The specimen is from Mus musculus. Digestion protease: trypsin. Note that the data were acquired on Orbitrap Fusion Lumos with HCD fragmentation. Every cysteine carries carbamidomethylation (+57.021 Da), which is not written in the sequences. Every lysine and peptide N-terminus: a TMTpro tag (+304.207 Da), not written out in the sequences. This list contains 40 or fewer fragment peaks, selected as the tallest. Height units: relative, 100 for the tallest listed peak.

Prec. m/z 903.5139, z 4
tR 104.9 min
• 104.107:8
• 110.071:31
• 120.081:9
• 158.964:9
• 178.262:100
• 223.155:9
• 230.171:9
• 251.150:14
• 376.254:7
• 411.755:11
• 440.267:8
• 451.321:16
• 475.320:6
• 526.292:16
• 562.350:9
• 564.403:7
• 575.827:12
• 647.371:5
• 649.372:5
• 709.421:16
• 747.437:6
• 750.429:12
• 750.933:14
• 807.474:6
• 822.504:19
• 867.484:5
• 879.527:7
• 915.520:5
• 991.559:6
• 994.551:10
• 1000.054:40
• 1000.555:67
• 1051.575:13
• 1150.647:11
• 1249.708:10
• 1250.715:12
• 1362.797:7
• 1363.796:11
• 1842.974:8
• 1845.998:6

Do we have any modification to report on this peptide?
Yes, modified as follows: deamidation on N7.

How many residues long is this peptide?
Its length is 25 residues.

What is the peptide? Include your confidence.
* AVSFIGN(+0.98)GVVIHLPGLFEEAEKNEK	99%

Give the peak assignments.
1000.555: y12++ isotope
1000.054: y12++
110.071: H immonium
822.504: b5
451.321: y1
709.421: b4
750.933: b12++ isotope
1051.575: b8
1250.715: b10 isotope
750.429: b12++
1363.796: b11 isotope
1150.647: b9
994.551: b7
1249.708: b10
120.081: F immonium
562.350: b3
1362.797: b11
879.527: b6
376.254: b1
475.320: b2
747.437: int AEKN

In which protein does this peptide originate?
Adenylosuccinate synthetase isozyme 1 (Adss1, P28650), residues 94 to 118.

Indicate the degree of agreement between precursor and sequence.
Calc. m/z 903.5130, error +1.0 ppm.